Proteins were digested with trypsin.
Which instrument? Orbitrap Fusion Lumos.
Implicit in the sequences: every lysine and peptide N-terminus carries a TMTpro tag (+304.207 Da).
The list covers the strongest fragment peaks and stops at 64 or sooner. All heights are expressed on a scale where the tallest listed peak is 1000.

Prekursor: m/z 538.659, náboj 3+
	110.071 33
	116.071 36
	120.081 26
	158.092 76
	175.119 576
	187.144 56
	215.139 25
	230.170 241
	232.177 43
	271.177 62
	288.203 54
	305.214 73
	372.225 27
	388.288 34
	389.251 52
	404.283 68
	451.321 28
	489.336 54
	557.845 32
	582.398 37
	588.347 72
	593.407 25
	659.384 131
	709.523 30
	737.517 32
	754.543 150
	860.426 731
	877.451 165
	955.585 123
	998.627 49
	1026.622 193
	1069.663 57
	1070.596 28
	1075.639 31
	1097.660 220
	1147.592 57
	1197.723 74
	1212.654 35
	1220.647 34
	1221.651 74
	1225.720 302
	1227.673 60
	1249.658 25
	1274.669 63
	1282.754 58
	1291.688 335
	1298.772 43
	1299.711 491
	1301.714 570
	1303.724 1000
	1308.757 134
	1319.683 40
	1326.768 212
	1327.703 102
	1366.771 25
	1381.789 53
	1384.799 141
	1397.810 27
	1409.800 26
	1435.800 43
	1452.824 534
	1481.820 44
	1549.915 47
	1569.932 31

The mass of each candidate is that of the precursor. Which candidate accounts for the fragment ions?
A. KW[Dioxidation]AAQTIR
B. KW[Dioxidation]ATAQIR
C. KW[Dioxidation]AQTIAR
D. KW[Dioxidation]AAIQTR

Option A: KW[Dioxidation]AAQTIR. b and y ion matches: 12 for A, 9 for B, 7 for C and 8 for D.

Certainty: 0.90
Peak identities:
175.12  y1
288.20  y2
389.25  y3
588.35  y5
659.38  y6
877.45  y7
737.52  b1
955.59  b2
1026.62  b3
1097.66  b4
1225.72  b5
1326.77  b6
158.09  y1-NH3
271.18  y2-NH3
372.23  y3-NH3
860.43  y7-NH3
1308.76  b6-H2O
709.52  a1
998.63  a3
1069.66  a4
1197.72  a5
1298.77  a6
305.21  intact tag